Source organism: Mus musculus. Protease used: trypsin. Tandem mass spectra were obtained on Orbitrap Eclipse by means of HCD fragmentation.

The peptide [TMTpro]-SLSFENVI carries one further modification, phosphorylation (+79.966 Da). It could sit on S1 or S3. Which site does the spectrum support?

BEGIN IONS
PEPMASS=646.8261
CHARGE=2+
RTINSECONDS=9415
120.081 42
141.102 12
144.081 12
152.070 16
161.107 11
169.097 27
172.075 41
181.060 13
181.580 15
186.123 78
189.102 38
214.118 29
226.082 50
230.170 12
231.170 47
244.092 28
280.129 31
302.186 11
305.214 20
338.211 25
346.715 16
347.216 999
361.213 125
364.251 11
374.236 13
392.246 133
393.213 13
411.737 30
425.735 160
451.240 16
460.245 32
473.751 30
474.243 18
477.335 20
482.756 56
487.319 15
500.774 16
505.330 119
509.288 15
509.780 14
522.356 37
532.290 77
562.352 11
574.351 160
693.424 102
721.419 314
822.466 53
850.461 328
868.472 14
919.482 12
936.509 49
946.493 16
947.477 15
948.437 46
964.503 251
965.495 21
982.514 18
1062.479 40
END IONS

Take b1 at 392.246 and b2 at 505.330: this evidence fits S3 and not S1. The modification is on S3: [TMTpro]-SLS[Phospho]FENVI.

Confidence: 0.99
Annotated peaks: 120.081 = F immonium; 231.170 = y2; 305.214 = tag ion; 364.251 = a1; 392.246 = b1; 477.335 = a2; 487.319 = b2-H2O; 505.330 = b2; 574.351 = b3-H3PO4; 721.419 = b4-H3PO4; 850.461 = b5-H3PO4; 948.437 = b5; 964.503 = b6-H3PO4; 1062.479 = b6